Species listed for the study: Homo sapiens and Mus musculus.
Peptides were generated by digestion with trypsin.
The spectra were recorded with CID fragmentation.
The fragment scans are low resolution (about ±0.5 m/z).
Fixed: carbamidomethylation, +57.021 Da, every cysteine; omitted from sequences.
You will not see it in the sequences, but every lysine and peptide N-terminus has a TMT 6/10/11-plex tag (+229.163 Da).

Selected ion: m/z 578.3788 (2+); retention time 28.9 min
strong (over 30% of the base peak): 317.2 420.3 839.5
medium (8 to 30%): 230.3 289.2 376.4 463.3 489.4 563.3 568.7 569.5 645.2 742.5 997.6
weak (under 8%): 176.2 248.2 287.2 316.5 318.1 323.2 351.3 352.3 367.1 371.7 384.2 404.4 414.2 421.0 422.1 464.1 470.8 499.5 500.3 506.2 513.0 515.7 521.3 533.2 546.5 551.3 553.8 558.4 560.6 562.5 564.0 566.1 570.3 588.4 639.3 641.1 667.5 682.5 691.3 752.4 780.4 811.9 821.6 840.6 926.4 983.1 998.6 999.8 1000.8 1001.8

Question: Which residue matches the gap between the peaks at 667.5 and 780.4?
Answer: Measured gap 112.9 versus residue mass 113.1: a match to leucine or isoleucine (L/I).

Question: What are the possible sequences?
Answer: SPPGVLK
Match confidence: high

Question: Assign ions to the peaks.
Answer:
289.2	a(1)+
317.2	b(1)+
371.7	y(5)++
376.4	y(1)+
414.2	b(2)+
420.3	y(6)++
489.4	y(2)+
569.5	precursor-H2O++
588.4	y(3)+
645.2	y(4)+
667.5	b(5)+
742.5	y(5)+
780.4	b(6)+
839.5	y(6)+
840.6	y(6)+ 13C